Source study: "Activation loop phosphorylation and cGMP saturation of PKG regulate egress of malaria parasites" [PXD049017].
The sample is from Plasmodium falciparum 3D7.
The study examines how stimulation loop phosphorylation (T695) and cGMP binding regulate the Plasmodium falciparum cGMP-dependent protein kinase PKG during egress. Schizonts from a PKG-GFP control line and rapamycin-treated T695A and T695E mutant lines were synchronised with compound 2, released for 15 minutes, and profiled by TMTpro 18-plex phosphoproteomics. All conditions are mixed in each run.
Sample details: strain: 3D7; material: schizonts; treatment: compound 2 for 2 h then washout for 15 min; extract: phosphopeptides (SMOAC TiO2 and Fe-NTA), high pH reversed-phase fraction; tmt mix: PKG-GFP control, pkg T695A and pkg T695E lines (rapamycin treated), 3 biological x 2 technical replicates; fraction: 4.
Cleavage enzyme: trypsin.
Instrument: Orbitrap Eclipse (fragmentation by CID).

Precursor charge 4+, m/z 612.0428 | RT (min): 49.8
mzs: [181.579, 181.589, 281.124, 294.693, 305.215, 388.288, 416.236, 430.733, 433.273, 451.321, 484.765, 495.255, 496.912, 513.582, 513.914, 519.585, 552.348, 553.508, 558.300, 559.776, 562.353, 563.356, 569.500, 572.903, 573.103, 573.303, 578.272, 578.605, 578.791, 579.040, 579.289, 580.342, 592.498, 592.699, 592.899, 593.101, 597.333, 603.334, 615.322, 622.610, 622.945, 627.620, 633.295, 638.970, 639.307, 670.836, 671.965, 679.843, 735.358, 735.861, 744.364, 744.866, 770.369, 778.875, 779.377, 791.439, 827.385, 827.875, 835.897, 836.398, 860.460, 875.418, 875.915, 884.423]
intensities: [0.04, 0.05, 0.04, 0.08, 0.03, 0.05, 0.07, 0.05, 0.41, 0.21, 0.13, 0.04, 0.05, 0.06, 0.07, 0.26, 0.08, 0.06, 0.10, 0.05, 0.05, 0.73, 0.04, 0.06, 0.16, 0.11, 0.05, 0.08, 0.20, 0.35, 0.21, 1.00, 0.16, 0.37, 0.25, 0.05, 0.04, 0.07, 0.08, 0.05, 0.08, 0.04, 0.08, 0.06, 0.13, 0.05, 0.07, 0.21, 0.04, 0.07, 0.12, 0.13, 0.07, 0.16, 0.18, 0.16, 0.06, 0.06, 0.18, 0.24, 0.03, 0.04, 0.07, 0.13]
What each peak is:
y1: 451.32
y2²⁺: 294.69
y4²⁺: 416.24
y5²⁺: 484.77
y6²⁺: 558.30
y7²⁺: 615.32
y8²⁺: 679.84
y9²⁺: 744.36
y12³⁺: 622.61
b1: 433.27
b2: 580.34
b4: 791.44
y8-H2O²⁺: 670.84
y9-H2O²⁺: 735.36
y10-H3PO4²⁺: 778.88
y11-H3PO4²⁺: 835.90
y12-H3PO4²⁺: 884.42
b5-H3PO4: 860.46
a2: 552.35
tag ion: 305.22
y12³⁺ iso1: 622.95
y9²⁺ iso1: 744.87
y10-H3PO4²⁺ iso1: 779.38
y11-H3PO4²⁺ iso1: 836.40
Plausible peptides:
1. [+304.2071]-QFPNS[+79.9663]EENFHNEHK[+304.2071] - near certain
PTMs: a TMTpro tag on the N-terminus, phosphorylation on S5 and a TMTpro tag on K14; Precursor mass error: +0.6 ppm; Intensity explained: 46%; Bonds covered: 11 of 13; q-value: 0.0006; Source protein: Serine/threonine protein kinase, putative (PF3D7_1356800, Q8IDD4); Residues the ladder does not order: P3-N4, N11-E12